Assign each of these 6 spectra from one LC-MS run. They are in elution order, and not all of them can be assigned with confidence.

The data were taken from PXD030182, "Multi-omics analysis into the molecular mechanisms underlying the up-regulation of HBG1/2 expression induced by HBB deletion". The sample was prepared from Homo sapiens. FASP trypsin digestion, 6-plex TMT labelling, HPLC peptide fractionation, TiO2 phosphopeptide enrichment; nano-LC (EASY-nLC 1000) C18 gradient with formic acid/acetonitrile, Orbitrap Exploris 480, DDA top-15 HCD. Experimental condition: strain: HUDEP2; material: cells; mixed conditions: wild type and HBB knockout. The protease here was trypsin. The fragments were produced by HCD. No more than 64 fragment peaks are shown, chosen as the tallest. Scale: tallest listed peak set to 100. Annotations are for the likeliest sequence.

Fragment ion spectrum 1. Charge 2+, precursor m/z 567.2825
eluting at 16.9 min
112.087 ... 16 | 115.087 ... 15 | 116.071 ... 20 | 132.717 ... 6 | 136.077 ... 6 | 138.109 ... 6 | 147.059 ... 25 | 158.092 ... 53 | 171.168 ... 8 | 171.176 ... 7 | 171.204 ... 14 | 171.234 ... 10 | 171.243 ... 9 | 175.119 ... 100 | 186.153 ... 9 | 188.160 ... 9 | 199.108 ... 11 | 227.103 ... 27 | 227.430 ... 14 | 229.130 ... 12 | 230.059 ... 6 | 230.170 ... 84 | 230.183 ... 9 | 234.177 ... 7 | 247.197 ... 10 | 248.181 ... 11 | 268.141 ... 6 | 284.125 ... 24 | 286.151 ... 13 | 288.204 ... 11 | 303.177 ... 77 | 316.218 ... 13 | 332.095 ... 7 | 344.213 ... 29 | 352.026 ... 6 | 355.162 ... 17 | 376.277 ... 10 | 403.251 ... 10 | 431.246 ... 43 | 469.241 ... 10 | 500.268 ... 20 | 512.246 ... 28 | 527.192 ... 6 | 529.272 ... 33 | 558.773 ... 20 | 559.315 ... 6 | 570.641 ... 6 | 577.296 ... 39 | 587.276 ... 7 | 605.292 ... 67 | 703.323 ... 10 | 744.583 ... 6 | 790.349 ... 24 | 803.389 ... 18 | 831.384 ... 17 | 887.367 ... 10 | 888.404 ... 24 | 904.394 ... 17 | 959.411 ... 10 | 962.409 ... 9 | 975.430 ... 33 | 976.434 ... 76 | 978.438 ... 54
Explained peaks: {"y(1)": 175.119, "y(3)": 303.177, "y(5)": 529.272, "y(6)": 703.323, "y(7)": 790.349, "b(1)": 344.213, "b(2)": 431.246, "b(3)": 605.292, "b(5)": 831.384, "b(6)": 888.404, "y(1)-NH3": 158.092, "y(2)-NH3": 229.130, "y(3)-NH3": 286.151, "y(5)-NH3": 512.246, "b(3)-H2O": 587.276, "a(1)": 316.218, "a(2)": 403.251, "a(3)": 577.296, "a(5)": 803.389, "p-NH3++": 558.773, "int PE-CO": 199.108, "int PE": 227.103, "int PEG": 284.125, "int PEGA": 355.162, "R-NH3 immonium": 112.087, "whole tag": 230.170}
Peptide candidates:
#1 [+229.1629]-NSC[+71.0371]PEGAR [strong, 85%]

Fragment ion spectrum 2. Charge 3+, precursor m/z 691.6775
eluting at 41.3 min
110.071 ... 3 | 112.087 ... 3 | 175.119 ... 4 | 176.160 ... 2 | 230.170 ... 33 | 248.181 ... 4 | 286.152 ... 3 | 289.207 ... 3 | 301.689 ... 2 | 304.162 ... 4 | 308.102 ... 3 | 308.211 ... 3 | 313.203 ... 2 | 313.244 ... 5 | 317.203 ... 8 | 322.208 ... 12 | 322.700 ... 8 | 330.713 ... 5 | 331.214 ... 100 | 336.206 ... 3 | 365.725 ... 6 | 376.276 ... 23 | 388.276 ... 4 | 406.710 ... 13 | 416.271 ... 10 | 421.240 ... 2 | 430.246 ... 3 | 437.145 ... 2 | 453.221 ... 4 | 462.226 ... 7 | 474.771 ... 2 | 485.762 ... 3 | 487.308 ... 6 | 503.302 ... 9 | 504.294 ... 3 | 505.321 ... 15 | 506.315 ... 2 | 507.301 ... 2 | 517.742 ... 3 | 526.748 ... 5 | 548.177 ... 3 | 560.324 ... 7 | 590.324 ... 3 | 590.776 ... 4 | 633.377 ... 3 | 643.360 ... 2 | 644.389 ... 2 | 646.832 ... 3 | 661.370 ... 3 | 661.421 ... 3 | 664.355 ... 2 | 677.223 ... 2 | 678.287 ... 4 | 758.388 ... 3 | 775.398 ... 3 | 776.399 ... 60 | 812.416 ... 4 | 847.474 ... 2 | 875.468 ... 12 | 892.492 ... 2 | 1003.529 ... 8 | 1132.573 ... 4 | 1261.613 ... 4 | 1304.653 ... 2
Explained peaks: {"y(1)": 376.276, "y(2)": 505.321, "y(3)": 661.421, "y(3)++": 331.214, "y(4)": 812.416, "y(4)++": 406.710, "b(1)": 317.203, "b(2)": 416.271, "b(3)": 503.302, "b(4)": 560.324, "b(5)": 661.370, "b(6)": 776.399, "b(7)": 875.468, "b(8)": 1003.529, "b(9)": 1132.573, "b(10)": 1261.613, "y(2)-H2O": 487.308, "y(3)-NH3": 644.389, "y(3)-H2O++": 322.208, "y(3)-NH3++": 322.700, "y(5)-H2O++": 462.226, "y(6)-H2O++": 526.748, "y(7)-H2O++": 590.776, "b(5)-H2O": 643.360, "b(6)-H2O": 758.388, "a(1)": 289.207, "a(2)": 388.276, "a(5)": 633.377, "a(7)": 847.474, "int RE": 286.152, "int C[+47.9847]R": 308.102, "int EC[+47.9847]R": 437.145, "R-NH3 immonium": 112.087, "whole tag": 230.170}
Peptide candidates:
#1 [+229.1629]-SVSGTDVQEEC[+47.9847]REK[+229.1629] [weak, 40%]

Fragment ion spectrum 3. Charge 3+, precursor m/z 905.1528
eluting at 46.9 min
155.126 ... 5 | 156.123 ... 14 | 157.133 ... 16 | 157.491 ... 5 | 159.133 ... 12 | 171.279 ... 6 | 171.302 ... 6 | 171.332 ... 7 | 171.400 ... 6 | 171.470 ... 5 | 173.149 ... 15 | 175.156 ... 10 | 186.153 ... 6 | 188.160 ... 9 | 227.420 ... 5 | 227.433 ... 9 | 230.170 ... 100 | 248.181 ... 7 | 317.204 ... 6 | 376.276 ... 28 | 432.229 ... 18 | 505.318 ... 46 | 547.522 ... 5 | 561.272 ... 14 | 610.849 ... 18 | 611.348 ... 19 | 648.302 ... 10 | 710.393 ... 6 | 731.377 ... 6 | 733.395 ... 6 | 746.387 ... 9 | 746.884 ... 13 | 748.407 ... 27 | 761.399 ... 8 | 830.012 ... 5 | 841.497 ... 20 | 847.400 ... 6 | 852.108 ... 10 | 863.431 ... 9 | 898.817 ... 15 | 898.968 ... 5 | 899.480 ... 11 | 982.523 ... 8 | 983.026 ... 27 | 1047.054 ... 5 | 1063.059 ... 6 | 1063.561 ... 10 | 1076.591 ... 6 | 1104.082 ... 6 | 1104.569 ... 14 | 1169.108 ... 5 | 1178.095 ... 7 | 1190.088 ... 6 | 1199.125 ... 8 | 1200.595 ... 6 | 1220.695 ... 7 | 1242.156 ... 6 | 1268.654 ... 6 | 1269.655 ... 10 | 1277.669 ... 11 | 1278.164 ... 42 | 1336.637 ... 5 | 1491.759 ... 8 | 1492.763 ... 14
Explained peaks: {"y(1)": 376.276, "y(2)": 505.318, "y(4)": 748.407, "y(5)": 863.431, "y(6)": 1220.695, "y(6)++": 610.849, "b(1)": 317.204, "b(2)": 432.229, "b(3)": 561.272, "b(4)": 648.302, "b(5)": 761.399, "b(9)": 1491.759, "b(9)++": 746.387, "b(11)++": 982.523, "b(13)++": 1104.082, "y(4)-NH3": 731.377, "a(5)": 733.395, "p-NH3+++": 898.817, "whole tag": 230.170, "y(6)++ isotope": 611.348, "b(9)++ isotope": 746.884, "b(11)++ isotope": 983.026, "b(9) isotope": 1492.763}
Peptide candidates:
#1 (tmt)-SDESIK(tmt)EEDK(tmt)DQDEK(tmt) via the M+2 peak [very strong, 99%]
Mods: a TMT 6/10/11-plex tag on the N-terminus, a TMT 6/10/11-plex tag on K6, a TMT 6/10/11-plex tag on K10 and a TMT 6/10/11-plex tag on K15
Theoretical neutral mass: 2710.4320 Da
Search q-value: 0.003

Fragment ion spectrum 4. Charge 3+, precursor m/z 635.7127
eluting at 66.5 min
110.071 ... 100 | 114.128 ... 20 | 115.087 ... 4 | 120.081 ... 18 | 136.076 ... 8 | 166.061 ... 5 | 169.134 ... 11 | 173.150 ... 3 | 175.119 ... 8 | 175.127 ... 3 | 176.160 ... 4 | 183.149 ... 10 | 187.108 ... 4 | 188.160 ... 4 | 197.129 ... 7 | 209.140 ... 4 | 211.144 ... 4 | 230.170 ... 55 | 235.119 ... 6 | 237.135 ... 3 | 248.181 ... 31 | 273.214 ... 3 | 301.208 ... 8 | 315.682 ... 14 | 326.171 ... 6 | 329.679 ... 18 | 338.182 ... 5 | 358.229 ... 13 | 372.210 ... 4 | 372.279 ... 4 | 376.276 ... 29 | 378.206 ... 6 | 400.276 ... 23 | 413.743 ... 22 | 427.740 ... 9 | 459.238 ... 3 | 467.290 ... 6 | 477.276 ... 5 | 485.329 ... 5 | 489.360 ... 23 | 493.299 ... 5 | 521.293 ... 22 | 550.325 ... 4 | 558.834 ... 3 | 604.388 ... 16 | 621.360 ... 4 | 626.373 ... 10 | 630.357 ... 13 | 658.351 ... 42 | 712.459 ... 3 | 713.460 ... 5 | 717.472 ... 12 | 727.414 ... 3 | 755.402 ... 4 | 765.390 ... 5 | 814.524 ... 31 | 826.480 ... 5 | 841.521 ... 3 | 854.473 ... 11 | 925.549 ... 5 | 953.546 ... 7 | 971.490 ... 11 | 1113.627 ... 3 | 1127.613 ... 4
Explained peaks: {"y(1)": 376.276, "y(2)": 489.360, "y(3)": 604.388, "y(4)": 717.472, "y(5)": 814.524, "b(1)": 358.229, "b(2)": 521.293, "b(3)": 658.351, "b(3)++": 329.679, "b(4)": 755.402, "b(4)++": 378.206, "b(5)": 854.473, "b(5)++": 427.740, "b(6)": 953.546, "b(6)++": 477.276, "y(6)-H2O++": 467.290, "a(2)": 493.299, "a(3)": 630.357, "a(4)": 727.414, "a(5)": 826.480, "a(6)": 925.549, "int PV-CO": 169.134, "int PL-CO": 183.149, "int PV": 197.129, "int VH-CO": 209.140, "int PL": 211.144, "int HP": 235.119, "int VH": 237.135, "int PLD": 326.171, "H immonium": 110.071, "Y immonium": 136.076, "whole tag": 230.170}
Peptide candidates:
#1 (tmt)-QYHPVVHPLDLK(tmt) via the M+1 peak [very strong, 99%]
Mods: a TMT 6/10/11-plex tag on the N-terminus and a TMT 6/10/11-plex tag on K12
Theoretical neutral mass: 1903.1085 Da
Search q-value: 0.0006

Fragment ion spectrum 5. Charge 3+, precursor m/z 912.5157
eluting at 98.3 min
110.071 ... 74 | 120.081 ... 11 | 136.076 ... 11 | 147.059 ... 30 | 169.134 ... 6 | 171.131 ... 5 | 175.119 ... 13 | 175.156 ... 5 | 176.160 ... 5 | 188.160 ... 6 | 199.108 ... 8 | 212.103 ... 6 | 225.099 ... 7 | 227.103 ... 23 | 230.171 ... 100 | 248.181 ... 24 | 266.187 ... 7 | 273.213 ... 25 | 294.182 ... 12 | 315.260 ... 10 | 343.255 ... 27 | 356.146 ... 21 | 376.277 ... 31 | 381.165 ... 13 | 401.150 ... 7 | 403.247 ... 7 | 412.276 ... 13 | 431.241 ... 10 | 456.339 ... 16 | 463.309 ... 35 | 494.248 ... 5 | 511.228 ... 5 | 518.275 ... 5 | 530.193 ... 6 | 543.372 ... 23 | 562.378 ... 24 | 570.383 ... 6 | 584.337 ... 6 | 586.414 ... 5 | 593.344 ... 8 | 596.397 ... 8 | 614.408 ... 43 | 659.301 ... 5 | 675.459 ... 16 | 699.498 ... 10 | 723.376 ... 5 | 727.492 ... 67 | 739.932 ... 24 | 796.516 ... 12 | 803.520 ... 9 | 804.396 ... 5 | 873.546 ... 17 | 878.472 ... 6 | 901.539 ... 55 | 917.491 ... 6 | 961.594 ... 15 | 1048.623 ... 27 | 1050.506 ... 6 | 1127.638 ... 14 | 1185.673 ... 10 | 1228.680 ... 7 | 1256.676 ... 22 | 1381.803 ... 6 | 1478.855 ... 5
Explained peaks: {"y(1)": 376.277, "y(2)": 463.309, "y(3)": 562.378, "y(4)": 675.459, "y(5)": 803.520, "y(7)": 961.594, "y(8)": 1048.623, "y(9)": 1185.673, "y(9)++": 593.344, "y(11)": 1381.803, "y(12)": 1478.855, "y(12)++": 739.932, "b(1)": 343.255, "b(2)": 456.339, "b(3)": 543.372, "b(4)": 614.408, "b(5)": 727.492, "b(6)": 901.539, "b(8)": 1127.638, "b(9)": 1256.676, "y(9)-H2O++": 584.337, "b(4)-H2O": 596.397, "b(14)-H2O++": 878.472, "a(1)": 315.260, "a(4)": 586.414, "a(5)": 699.498, "a(6)": 873.546, "a(9)": 1228.680, "int PE-CO": 199.108, "int HS": 225.099, "int PE": 227.103, "int PPV": 294.182, "int PEE": 356.146, "int C[+71.0371]PE": 401.150, "int PPVH": 431.241, "int PPVHS": 518.275, "int C[+71.0371]PEE": 530.193, "H immonium": 110.071, "whole tag": 230.171}
Peptide candidates:
#1 [+229.1629]-LLSALC[+71.0371]PEEPPVHSSAQIVSK[+229.1629] via the M+1 peak [strong, 90%]

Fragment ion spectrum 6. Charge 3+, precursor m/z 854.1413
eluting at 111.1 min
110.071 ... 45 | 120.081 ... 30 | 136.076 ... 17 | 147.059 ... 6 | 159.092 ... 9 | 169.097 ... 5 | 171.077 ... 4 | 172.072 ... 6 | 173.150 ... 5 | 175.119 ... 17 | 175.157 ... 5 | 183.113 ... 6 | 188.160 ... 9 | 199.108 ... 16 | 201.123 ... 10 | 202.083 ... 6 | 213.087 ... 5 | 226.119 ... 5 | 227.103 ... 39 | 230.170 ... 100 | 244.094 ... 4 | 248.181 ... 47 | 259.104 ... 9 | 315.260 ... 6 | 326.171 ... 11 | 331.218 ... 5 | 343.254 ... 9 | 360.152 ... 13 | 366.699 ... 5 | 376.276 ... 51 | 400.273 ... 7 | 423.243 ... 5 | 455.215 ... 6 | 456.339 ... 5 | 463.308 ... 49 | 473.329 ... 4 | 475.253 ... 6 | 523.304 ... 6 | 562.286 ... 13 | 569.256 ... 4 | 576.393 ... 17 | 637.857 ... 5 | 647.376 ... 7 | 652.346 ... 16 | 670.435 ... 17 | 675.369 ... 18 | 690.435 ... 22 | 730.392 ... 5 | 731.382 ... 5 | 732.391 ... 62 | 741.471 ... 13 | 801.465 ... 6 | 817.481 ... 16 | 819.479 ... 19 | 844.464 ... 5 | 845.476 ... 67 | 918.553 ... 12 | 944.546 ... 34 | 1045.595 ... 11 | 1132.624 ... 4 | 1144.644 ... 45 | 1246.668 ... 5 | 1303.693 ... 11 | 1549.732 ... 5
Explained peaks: {"y(1)": 376.276, "y(2)": 463.308, "y(3)": 576.393, "y(4)": 690.435, "y(5)": 819.479, "y(6)": 918.553, "y(8)": 1144.644, "b(2)": 475.253, "b(3)": 562.286, "b(4)": 675.369, "b(5)": 732.391, "b(6)": 845.476, "b(7)": 944.546, "b(8)": 1045.595, "b(9)": 1132.624, "b(10)": 1246.668, "b(11)": 1303.693, "y(5)-H2O": 801.465, "a(4)": 647.376, "a(6)": 817.481, "int NG": 172.072, "int SL-H2O": 183.113, "int PE-CO": 199.108, "int SL": 201.123, "int NS": 202.083, "int PE": 227.103, "int EN": 244.094, "int SNG": 259.104, "int PEV": 326.171, "int TSNG": 360.152, "int PEVE": 455.215, "int PEVEN": 569.256, "whole tag": 230.170}
Peptide candidates:
#1 (tmt)-MNSLGLVTSNGLPEVENLSK(tmt) [very strong, 99%]
Mods: a TMT 6/10/11-plex tag on the N-terminus and a TMT 6/10/11-plex tag on K20
Theoretical neutral mass: 2559.3984 Da
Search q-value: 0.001
Termini: one end was not made by the enzyme